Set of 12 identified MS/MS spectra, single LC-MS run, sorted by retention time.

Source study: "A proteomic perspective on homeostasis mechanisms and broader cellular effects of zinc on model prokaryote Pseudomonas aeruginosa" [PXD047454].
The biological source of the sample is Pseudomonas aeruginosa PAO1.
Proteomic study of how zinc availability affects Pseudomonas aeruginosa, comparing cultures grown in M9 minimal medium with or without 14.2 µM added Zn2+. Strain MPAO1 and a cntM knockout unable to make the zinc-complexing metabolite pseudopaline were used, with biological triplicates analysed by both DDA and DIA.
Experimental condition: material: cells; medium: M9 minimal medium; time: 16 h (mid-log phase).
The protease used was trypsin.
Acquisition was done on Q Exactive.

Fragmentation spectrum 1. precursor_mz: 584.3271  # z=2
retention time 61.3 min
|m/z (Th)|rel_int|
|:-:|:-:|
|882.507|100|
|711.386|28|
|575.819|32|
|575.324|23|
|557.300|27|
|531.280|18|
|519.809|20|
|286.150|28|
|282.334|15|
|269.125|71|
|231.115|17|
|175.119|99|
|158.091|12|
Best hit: ERPATPLLDR (confidence 0.90)
Elemental formula: C50H86N16O16; Bond coverage: 3 of 9; Protein's organism: Pseudomonas aeruginosa
Peak identities: 175.119 -> y1 | 882.507 -> y8 | 519.809 -> y9 2+ | 286.150 -> b2 | 158.091 -> y1-NH3 | 269.125 -> b2-NH3 | 575.324 -> parent-H2O 2+ | 575.819 -> parent-NH3 2+

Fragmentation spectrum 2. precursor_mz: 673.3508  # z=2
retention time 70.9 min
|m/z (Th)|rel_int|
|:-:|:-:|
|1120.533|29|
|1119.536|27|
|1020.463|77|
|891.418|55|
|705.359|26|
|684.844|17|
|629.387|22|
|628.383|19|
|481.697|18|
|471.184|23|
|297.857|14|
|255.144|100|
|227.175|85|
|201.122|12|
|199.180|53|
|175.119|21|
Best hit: LLVEGESTQVDR (confidence 0.90)
Elemental formula: C56H96N16O22; Bond coverage: 5 of 11; Protein's organism: Pseudomonas aeruginosa
Peak identities: 175.119 -> y1 | 705.359 -> y6 | 891.418 -> y8 | 1020.463 -> y9 | 1119.536 -> y10 | 227.175 -> b2 | 199.180 -> a2 | 1120.533 -> y10 iso1

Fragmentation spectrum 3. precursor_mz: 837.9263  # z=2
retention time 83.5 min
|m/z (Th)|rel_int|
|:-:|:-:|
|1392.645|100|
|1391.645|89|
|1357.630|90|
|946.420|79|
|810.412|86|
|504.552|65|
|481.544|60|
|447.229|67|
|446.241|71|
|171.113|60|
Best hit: GLISYTTEHNLNGQK (confidence 0.90)
Elemental formula: C72H115N21O25; Bond coverage: 4 of 14; Protein's organism: Pseudomonas aeruginosa
Peak identities: 446.241 -> y4 | 810.412 -> y7 | 1391.645 -> y12 | 171.113 -> b2 | 1392.645 -> y12 iso1

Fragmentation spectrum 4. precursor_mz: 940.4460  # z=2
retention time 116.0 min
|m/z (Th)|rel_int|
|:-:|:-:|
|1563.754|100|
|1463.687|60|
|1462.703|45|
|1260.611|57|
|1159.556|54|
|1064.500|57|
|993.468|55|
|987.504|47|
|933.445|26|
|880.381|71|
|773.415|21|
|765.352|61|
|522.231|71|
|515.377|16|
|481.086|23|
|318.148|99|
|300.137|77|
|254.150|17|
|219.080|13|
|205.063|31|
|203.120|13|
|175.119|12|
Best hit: VSMVGNDLALDSGVGTC[+57.0215]GK (confidence 0.90)
Elemental formula: C76H130N22O29S2; Bond coverage: 7 of 18; Protein's organism: Pseudomonas aeruginosa
Peak identities: 522.231 -> y5 | 765.352 -> y8 | 880.381 -> y9 | 993.468 -> y10 | 1064.500 -> y11 | 1463.687 -> y15 | 318.148 -> b3 | 1159.556 -> y12-H2O | 300.137 -> b3-H2O | 219.080 -> int. SM

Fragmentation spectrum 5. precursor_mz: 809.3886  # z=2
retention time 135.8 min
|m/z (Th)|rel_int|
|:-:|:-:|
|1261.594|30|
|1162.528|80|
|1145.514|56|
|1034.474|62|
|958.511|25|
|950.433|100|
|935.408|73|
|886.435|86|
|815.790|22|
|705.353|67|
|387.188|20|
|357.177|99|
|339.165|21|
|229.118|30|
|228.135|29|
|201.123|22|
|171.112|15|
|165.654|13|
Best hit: VEQVQVDDLAC[+57.0215]WR (confidence 0.99)
Elemental formula: C69H108N20O23S; Bond coverage: 6 of 12; Protein's organism: Pseudomonas aeruginosa
Peak identities: 705.353 -> y5 | 935.408 -> y7 | 1034.474 -> y8 | 1162.528 -> y9 | 1261.594 -> y10 | 229.118 -> b2 | 357.177 -> b3 | 1145.514 -> y9-NH3 | 339.165 -> b3-H2O | 201.123 -> a2 | 228.135 -> int. QV

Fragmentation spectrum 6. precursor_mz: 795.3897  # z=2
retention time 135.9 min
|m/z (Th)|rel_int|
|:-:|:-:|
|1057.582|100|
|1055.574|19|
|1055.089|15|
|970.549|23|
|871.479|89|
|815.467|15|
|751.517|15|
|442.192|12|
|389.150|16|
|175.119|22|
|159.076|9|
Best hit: SADC[+57.0215]VSVGPMLQGLR (confidence 0.90)
Elemental formula: C65H112N20O22S2; Bond coverage: 5 of 14; Protein's organism: Pseudomonas aeruginosa
Peak identities: 175.119 -> y1 | 871.479 -> y8 | 970.549 -> y9 | 1057.582 -> y10 | 159.076 -> b2

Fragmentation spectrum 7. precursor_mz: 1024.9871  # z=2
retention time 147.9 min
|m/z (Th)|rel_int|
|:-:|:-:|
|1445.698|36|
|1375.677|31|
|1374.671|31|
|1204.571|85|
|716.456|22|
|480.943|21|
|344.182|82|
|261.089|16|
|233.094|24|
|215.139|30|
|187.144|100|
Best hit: TIEMEAGLSEDELENQLK (confidence 0.90)
Elemental formula: C85H141N21O35S; Bond coverage: 5 of 17; Protein's organism: Pseudomonas aeruginosa
Peak identities: 1204.571 -> y10 | 1374.671 -> y12 | 1445.698 -> y13 | 215.139 -> b2 | 344.182 -> b3 | 187.144 -> a2 | 233.094 -> int. EM-CO | 261.089 -> int. EM | 1375.677 -> y12 iso1

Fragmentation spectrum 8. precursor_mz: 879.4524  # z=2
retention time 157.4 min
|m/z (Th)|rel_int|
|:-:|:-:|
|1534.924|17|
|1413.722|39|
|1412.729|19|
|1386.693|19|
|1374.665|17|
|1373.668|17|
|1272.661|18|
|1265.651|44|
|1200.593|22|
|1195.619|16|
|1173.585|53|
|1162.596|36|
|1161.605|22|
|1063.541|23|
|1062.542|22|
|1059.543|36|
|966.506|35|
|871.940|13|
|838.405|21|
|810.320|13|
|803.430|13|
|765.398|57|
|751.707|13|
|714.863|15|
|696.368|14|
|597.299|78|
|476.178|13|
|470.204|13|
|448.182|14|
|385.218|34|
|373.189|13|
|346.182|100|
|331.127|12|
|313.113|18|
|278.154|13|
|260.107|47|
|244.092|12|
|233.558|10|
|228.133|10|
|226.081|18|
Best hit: LDRPDVPFPLFDNGR (confidence 0.90)
Elemental formula: C80H120N22O23; Bond coverage: 5 of 14; Protein's organism: Pseudomonas aeruginosa
Peak identities: 346.182 -> y3 | 1062.542 -> y9 | 1161.605 -> y10 | 1373.668 -> y12 | 765.398 -> y13 2+ | 385.218 -> b3 | 597.299 -> b5 | 696.368 -> b6 | 1412.729 -> b12 | 1063.541 -> y9 iso1 | 1374.665 -> y12 iso1

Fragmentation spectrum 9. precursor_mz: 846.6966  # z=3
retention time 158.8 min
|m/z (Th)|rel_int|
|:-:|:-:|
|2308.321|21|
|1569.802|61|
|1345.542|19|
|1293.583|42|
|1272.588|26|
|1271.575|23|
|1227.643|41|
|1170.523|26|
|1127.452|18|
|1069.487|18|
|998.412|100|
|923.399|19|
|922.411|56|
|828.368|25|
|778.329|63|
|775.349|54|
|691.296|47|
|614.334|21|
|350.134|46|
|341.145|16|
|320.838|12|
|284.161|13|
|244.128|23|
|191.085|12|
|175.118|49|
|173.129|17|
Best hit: TPQDIDSAFAFSMEGYSGSQEDR (confidence 0.90)
Elemental formula: C107H156N28O42S; Bond coverage: 6 of 22; Protein's organism: Pseudomonas aeruginosa
Peak identities: 175.118 -> y1 | 691.296 -> y6 | 778.329 -> y7 | 998.412 -> y9 | 1127.452 -> y10 | 828.368 -> b8 | 341.145 -> int. PQD
Probably co-isolated: GEYATTFFGWGENGR (2+, m/z 846.37): 350.134 -> b3 | 775.349 -> y7 | 922.411 -> y8 | 1170.523 -> y10 | 1271.575 -> y11

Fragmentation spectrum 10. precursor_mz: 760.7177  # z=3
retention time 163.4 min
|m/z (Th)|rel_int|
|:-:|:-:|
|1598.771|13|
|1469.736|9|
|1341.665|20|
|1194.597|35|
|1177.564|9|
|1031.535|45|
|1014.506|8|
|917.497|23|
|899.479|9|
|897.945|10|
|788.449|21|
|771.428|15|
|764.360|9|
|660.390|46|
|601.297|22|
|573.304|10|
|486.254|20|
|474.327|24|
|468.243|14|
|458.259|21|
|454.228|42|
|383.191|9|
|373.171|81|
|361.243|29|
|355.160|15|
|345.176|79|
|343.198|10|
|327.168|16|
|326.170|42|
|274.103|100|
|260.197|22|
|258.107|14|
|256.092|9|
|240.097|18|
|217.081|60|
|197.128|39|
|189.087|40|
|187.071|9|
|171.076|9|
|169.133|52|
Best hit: SEGVIPVEQFYNEQGELTIK (confidence 0.99)
Elemental formula: C102H158N24O35; Bond coverage: 15 of 19; Protein's organism: Pseudomonas aeruginosa
Peak identities: 260.197 -> y2 | 361.243 -> y3 | 474.327 -> y4 | 660.390 -> y6 | 788.449 -> y7 | 917.497 -> y8 | 1031.535 -> y9 | 1194.597 -> y10 | 1341.665 -> y11 | 1469.736 -> y12 | 1598.771 -> y13 | 897.945 -> y15 2+ | 217.081 -> b2 | 274.103 -> b3 | 373.171 -> b4 | 486.254 -> b5 | 771.428 -> y7-NH3 | 899.479 -> y8-H2O | 1014.506 -> y9-NH3 | 1177.564 -> y10-NH3 | 256.092 -> b3-H2O | 355.160 -> b4-H2O | 468.243 -> b5-H2O | 189.087 -> a2 | 345.176 -> a4 | 458.259 -> a5 | 169.133 -> int. PV-CO | 187.071 -> int. EG | 197.128 -> int. PV | 240.097 -> int. EQ-H2O | 258.107 -> int. EQ | 326.170 -> int. PVE | 454.228 -> int. PVEQ | 601.297 -> int. PVEQF | 764.360 -> int. PVEQFY

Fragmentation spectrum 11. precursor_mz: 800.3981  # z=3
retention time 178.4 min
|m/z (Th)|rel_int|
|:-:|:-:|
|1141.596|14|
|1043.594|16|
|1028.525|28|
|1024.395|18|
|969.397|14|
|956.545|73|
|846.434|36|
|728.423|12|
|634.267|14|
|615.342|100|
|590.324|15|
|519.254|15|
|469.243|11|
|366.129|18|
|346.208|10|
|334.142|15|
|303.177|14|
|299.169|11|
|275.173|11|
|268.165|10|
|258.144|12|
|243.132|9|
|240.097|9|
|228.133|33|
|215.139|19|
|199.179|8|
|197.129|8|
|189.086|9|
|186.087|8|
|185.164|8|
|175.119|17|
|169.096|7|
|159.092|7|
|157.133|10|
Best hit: SDYLETC[+57.0215]YLLLNGELPTAAQK (confidence 0.90)
Elemental formula: C106H167N25O36S; Bond coverage: 6 of 20; Protein's organism: Pseudomonas aeruginosa
Peak identities: 275.173 -> y2 | 346.208 -> y3 | 615.342 -> y6 | 728.423 -> y7 | 1028.525 -> y10 | 366.129 -> b3 | 258.144 -> y2-NH3 | 299.169 -> y6-H2O 2+

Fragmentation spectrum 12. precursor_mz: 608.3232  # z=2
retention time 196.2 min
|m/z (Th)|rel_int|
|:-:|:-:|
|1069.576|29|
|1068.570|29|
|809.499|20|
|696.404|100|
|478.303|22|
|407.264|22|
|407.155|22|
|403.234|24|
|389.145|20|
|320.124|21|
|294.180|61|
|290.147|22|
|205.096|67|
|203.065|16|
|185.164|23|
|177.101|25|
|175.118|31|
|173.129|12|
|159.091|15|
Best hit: FGDSIFAALFK (confidence 0.99)
Elemental formula: C60H86N12O15; Bond coverage: 8 of 10; Protein's organism: Pseudomonas aeruginosa
Peak identities: 294.180 -> y2 | 407.264 -> y3 | 478.303 -> y4 | 696.404 -> y6 | 1068.570 -> y10 | 205.096 -> b2 | 320.124 -> b3 | 407.155 -> b4 | 389.145 -> b4-H2O | 177.101 -> a2 | 203.065 -> int. DS | 290.147 -> int. FAA | 403.234 -> int. IFAA | 1069.576 -> y10 iso1